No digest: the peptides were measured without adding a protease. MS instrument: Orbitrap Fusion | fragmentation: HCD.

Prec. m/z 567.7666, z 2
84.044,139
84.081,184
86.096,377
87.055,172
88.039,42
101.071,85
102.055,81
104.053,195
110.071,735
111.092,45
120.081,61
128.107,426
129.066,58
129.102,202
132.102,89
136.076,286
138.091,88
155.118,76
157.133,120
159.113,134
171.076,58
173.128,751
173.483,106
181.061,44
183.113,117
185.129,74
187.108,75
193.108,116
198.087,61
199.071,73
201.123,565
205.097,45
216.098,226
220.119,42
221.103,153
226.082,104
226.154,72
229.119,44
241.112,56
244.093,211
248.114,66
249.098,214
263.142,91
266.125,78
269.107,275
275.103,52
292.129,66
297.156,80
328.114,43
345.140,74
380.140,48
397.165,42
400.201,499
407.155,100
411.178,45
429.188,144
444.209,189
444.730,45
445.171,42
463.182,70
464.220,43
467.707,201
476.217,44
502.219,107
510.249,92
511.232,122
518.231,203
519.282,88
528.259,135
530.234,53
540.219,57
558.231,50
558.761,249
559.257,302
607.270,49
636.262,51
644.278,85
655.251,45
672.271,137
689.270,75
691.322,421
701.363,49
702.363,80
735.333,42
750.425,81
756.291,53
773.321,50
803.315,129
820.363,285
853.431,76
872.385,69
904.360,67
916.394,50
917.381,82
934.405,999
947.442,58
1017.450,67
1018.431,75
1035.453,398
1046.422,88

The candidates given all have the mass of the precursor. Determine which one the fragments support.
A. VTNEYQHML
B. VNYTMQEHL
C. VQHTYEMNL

A
Count the b and y ions that match: 16 for A, 4 for B and 4 for C.

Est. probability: 0.99
Labelled peaks: y7 at 934.405 | a2 at 173.128 | imm H at 110.071 | b2 at 201.123 | y3 at 400.201 | y5 at 691.322 | y8 at 1035.453 | imm L/I at 86.096 | precursor-NH3++ at 559.257 | imm Y at 136.076 | y6 at 820.363 | internal HM at 269.107 | precursor-H2O++ at 558.761 | internal TN at 216.098 | internal NE at 244.093 | y8++ at 518.231 | y7++ at 467.707 | imm M at 104.053 | b4 at 444.209 | imm N at 87.055 | internal YQH at 429.188 | imm E-H2O at 84.044 | y4 at 528.259 | y4-NH3 at 511.232 | b2-H2O at 183.113 | b8++ at 502.219 | internal NE-H2O at 226.082 | internal NEY at 407.155 | y4-H2O at 510.249 | y2 at 263.142 | y1 at 132.102 | imm Q at 101.071 | y7-NH3 at 917.381 | imm E at 102.055 | b3-H2O at 297.156 | internal QH at 266.125 | y8-NH3 at 1018.431 | internal TNE at 345.140 | b7 at 872.385 | y8-H2O at 1017.450 | internal YQ at 292.129 | internal TN-H2O at 198.087 | internal HM-CO at 241.112 | internal EYQH at 558.231 | y7-H2O at 916.394 | b5 at 607.270 | internal QHM at 397.165 | b6 at 735.333